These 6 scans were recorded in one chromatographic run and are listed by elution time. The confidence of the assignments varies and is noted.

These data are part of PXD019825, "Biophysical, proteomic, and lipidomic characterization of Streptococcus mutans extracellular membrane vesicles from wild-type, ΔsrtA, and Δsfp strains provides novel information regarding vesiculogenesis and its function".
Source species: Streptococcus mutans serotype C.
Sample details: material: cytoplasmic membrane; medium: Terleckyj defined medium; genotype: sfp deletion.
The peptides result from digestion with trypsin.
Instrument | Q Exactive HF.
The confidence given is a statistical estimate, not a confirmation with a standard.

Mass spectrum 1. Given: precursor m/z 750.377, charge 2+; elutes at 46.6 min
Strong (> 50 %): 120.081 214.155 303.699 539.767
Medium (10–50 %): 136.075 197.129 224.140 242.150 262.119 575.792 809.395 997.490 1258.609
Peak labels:
y9: 997.49
y11 +FN: 1258.61
b2 +QL: 242.15
b2-18: 224.14
a2: 214.16
internal FN: 262.12
imm(F): 120.08
imm(Y): 136.08
Proposed sequence: QLFNSTTANYNVK (60%)

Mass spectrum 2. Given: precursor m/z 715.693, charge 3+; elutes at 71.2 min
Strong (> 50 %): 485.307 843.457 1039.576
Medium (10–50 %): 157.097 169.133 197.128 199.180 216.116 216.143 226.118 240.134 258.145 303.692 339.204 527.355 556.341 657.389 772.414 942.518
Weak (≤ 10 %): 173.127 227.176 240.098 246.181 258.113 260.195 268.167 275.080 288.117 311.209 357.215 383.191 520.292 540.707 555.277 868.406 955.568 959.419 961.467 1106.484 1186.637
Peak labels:
y2 +IK: 260.20
y4 +PQ: 485.31
y5 +A: 556.34
y6 +T: 657.39
y7 +D: 772.41
y8 +A: 843.46
y9 +V: 942.52
y10 +P: 1039.58
y10^2: 520.29
y11 +F: 1186.64
b2 +GV: 157.10
b3 +T: 258.15
b4 +V: 357.22
b9: 959.42
b10 +F: 1106.48
b3-18: 240.13
b4-18: 339.20
internal PV-28: 169.13
internal PV: 197.13
internal PQ: 226.12
internal NC(+57.02): 275.08
internal ADT: 288.12
internal PVAD: 383.19
internal PVADTA: 555.28
Proposed sequence: GVTVEQANC(+57.02)FPVADTAPQIK (99%)
Calculated monoisotopic mass: 2144.0572 Da; Backbone bonds with an ion: 12 of 19; Protein: DUF664 domain-containing protein (IGS65_000680, A0AAX1K2N7)

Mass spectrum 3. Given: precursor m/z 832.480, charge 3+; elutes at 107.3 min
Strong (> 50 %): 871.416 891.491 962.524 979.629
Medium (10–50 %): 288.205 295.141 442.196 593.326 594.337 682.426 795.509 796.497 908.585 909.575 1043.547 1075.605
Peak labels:
y5: 593.33
y8 +GQI: 891.49
y9 +A: 962.52
y10 +L: 1075.61
b6: 682.43
b7 +I: 795.51
b8 +L: 908.59
b9 +A: 979.63
Proposed sequence: KAQQLLILAPNTELAGQIFEVAK (90%)
Calculated monoisotopic mass: 2494.4159 Da; Backbone bonds with an ion: 8 of 22; Protein: RNA helicase (SMU_1388, Q8DTF9)

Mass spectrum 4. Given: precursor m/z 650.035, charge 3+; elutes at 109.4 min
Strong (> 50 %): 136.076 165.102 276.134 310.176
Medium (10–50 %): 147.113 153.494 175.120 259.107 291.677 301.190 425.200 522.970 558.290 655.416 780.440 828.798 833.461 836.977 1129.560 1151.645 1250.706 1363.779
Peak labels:
y1 +K: 147.11
y2 +Y: 310.18
y3 +D: 425.20
y14^2: 780.44
y15^2 +L: 836.98
b2 +FQ: 276.13
b2-17: 259.11
imm(Y): 136.08
Proposed sequence: FQLVGSLLRPADLLDYK (90%)
Calculated monoisotopic mass: 1947.0829 Da; Backbone bonds with an ion: 5 of 16; Protein: Cobalamin-independent methionine synthase II family protein (IGS65_001245, A0AAX1K2Z1)

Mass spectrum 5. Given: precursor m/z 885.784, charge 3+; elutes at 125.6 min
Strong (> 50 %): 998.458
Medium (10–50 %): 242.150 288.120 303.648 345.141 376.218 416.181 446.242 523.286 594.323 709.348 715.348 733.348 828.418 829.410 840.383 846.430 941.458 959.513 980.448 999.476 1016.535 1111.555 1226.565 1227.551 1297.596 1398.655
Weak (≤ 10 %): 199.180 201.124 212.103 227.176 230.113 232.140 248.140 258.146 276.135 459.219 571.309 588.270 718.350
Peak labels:
y3 +TQK: 376.22
y4 +F: 523.29
y5 +A: 594.32
y6 +D: 709.35
y7 +M: 840.38
y9 +GT: 998.46
y10 +I: 1111.56
y11 +D: 1226.57
y12 +A: 1297.60
y13 +T: 1398.66
b2 +QF: 276.14
b6: 733.35
b7 +L: 846.43
b8 +L: 959.51
b9 +G: 1016.54
y2-17: 258.15
y9-18: 980.45
b4-17: 459.22
b5-17: 588.27
b6-18: 715.35
b7-18: 828.42
b7-17: 829.41
a2: 248.14
internal LL-28: 199.18
internal LS: 201.12
internal QT-18: 212.10
internal LL: 227.18
internal QT: 230.11
internal QL: 242.15
internal TAD: 288.12
internal SEQ: 345.14
Proposed sequence: QFLSEQLLGLQTADIGTMDAFTQK (99%)
Calculated monoisotopic mass: 2654.3262 Da; Backbone bonds with an ion: 15 of 23; Protein: ATP-dependent helicase/nuclease subunit A (addA, Q8DT76)

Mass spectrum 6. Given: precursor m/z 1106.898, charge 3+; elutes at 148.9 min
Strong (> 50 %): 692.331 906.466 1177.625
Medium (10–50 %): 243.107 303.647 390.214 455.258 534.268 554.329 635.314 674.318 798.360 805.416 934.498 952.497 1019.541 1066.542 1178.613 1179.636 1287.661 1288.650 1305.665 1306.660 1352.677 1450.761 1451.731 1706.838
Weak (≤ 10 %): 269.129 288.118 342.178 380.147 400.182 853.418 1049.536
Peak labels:
y3 +WGK: 390.21
y5 +GS: 534.27
y6 +T: 635.31
y7 +G: 692.33
y8 +L: 805.42
y9 +T: 906.47
y10 +L: 1019.54
y12 +AS: 1177.63
y13 +Q: 1305.67
b5: 554.33
b9: 952.50
b11 +GG: 1066.54
b12 +I: 1179.64
b15 +GDV: 1450.76
y7-18: 674.32
y13-18: 1287.66
y13-17: 1288.65
b9-18: 934.50
b11-17: 1049.54
internal NQ: 243.11
internal TDA: 288.12
internal VNQ: 342.18
internal YTD: 380.15
internal LVNQ: 455.26
y13 isotope: 1306.66
Proposed sequence: VLVNQPDSVGGIGDVYTDALQASLTLGTGSWGK (90%)
Calculated monoisotopic mass: 3317.6780 Da; Backbone bonds with an ion: 14 of 32; Protein: Aldehyde-alcohol dehydrogenase (adhE, A0AAX1K2M4)